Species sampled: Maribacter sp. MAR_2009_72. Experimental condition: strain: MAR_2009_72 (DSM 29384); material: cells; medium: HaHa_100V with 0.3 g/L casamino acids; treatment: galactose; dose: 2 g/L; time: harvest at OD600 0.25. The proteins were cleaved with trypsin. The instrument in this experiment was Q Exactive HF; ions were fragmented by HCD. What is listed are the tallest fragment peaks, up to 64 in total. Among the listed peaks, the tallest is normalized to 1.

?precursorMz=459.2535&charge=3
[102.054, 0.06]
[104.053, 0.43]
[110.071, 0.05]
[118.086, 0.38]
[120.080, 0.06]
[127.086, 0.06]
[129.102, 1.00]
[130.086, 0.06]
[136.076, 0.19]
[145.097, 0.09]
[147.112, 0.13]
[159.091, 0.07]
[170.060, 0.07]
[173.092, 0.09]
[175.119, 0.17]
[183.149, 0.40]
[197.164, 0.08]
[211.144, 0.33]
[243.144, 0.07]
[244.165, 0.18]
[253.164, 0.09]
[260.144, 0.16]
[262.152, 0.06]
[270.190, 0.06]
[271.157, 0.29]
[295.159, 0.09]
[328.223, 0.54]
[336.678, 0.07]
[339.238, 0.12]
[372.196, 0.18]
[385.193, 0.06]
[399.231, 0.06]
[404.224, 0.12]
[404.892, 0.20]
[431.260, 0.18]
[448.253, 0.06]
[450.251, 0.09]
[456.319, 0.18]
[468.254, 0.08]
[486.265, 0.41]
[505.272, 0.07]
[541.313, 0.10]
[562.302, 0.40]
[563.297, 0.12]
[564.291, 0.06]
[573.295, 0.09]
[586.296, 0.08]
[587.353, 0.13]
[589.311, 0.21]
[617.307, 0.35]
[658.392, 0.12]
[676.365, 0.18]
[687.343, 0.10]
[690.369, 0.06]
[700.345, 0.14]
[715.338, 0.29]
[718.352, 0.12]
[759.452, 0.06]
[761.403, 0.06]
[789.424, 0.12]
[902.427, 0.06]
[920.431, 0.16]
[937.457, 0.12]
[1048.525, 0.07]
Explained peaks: 118.09: y1 +V; 328.22: y3 +PI; 456.32: y4 +K; 587.35: y5 +M; 658.39: y6 +A; 759.45: y7 +T; 270.19: b2 +LR; 399.23: b3 +E; 486.27: b4 +S; 617.31: b5 +M; 718.35: b6 +T; 920.43: b8 +AM; 1048.53: b9 +K; 573.30: b10^2+ +P; 253.16: b2-NH3; 127.09: b2-NH3^2+; 468.25: b4-H2O; 700.35: b6-H2O; 902.43: b8-H2O; 564.29: b10-H2O^2+; 589.31: a5; 339.24: int. KPI; 102.05: Imm-E; 104.05: Imm-M
Rank 1: LRESMTAMKPIV
Estimated confidence: 0.99
Calculated mass: 1374.7363 Da
Mass error: +1.7 ppm
Intensity explained: 39%
Cleavages seen: 10 of 11
Measured neutral mass: 1374.739 Da
Order not fixed by the main ion series: L1-R2